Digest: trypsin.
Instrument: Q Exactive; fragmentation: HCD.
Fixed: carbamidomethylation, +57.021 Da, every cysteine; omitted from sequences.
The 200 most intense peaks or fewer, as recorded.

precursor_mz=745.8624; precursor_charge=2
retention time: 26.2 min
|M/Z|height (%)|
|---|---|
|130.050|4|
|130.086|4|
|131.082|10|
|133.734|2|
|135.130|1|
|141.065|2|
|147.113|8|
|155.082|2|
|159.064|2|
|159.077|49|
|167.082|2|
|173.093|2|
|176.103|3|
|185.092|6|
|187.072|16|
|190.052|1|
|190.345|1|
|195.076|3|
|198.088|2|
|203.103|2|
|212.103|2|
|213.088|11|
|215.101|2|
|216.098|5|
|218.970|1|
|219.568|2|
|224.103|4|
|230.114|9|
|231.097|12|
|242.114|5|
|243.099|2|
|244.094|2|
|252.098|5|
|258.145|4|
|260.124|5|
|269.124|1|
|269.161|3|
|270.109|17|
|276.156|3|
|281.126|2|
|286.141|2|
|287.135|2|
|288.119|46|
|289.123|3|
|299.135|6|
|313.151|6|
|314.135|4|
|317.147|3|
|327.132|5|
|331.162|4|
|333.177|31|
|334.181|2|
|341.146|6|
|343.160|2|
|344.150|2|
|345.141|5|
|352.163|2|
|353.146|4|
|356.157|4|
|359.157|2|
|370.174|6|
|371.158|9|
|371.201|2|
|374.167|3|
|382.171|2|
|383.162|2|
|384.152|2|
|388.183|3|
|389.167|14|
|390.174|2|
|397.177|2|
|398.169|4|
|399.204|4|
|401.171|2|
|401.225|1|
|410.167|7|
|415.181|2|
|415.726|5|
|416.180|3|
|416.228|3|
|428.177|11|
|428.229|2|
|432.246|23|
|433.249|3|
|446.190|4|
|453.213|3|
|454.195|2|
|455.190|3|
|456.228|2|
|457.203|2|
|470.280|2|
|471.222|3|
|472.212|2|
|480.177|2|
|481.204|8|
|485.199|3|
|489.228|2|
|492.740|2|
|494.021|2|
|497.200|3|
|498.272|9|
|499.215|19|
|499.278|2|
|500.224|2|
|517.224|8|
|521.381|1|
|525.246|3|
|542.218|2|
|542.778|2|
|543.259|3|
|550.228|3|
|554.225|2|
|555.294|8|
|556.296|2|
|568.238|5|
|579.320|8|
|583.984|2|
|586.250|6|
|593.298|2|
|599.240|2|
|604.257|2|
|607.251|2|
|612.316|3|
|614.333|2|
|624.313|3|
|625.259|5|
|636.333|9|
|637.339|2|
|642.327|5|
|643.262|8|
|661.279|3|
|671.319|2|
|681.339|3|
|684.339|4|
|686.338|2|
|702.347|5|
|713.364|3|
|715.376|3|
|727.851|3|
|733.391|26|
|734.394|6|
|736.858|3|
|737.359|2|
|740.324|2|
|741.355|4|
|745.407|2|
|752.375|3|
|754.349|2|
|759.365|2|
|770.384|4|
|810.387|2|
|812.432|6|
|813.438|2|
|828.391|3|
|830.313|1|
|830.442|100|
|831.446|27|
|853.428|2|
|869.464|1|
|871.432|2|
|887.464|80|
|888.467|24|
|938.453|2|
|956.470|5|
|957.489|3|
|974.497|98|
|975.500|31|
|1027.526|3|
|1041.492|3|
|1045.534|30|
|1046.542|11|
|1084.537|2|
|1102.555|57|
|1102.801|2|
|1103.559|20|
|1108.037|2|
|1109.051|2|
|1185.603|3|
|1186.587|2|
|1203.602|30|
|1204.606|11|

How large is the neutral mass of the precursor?
1489.710 Da, from (m/z − 1.00728) × 2.

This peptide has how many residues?
Number of residues: 16.

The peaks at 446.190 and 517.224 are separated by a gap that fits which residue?
The match is alanine (A): gap 71.034, residue mass 71.037.

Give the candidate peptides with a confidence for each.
{"TGETGASGPPGFVGEK": "99%"}

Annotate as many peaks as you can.
130.086 y1-NH3, 131.082 a2, 141.065 b2-H2O, 147.113 y1, 155.082 GP internal, 159.077 b2, 187.072 GE internal, 198.088 GAS-H2O internal, 203.103 ET-CO internal, 212.103 TGA-H2O internal, 213.088 ET-H2O internal, 216.098 GAS internal, 224.103 SGP-H2O internal, 230.114 TGA internal, 231.097 ET internal, 242.114 SGP internal, 258.145 y2-H2O, 260.124 a3, 270.109 b3-H2O, 276.156 y2, 286.141 VGE internal, 288.119 b3, 289.123 b3 13C, 313.151 ASGP internal, 317.147 TGAS internal, 333.177 y3, 334.181 y3 13C, 345.141 GETG internal, 359.157 ETGA internal, 371.158 b4-H2O, 389.167 b4, 390.174 b4 13C, 399.204 PPGF internal, 415.726 y8++, 416.228 y8++ 13C, 428.177 b5-H2O, 432.246 y4, 433.249 y4 13C, 446.190 b5, 489.228 a6, 498.272 PPGFV internal, 499.215 b6-H2O, 499.278 PPGFV internal 13C, 517.224 b6, 542.778 y12-H2O++, 555.294 PPGFVG internal, 556.296 PPGFVG internal 13C, 579.320 y5, 586.250 b7-H2O, 593.298 y13-H2O++, 604.257 b7, 636.333 y6, 637.339 y6 13C, 661.279 b8, 686.338 y15-H2O++, 715.376 y7-H2O, 733.391 y7, 734.394 y7 13C, 736.858 prec-H2O++, 737.359 prec-H2O++ 13C, 740.324 b9-H2O, 812.432 y8-H2O, 813.438 y8-H2O 13C, 830.442 y8, 831.446 y8 13C, 887.464 y9, 888.467 y9 13C, 974.497 y10, 975.500 y10 13C, 1027.526 y11-H2O, 1045.534 y11, 1046.542 y11 13C, 1084.537 y12-H2O, 1102.555 y12, 1103.559 y12 13C, 1203.602 y13, 1204.606 y13 13C

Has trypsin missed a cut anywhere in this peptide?
No, none.

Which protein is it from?
Collagen alpha-2(I) chain (Col1a2, Q01149), residues 837 to 852.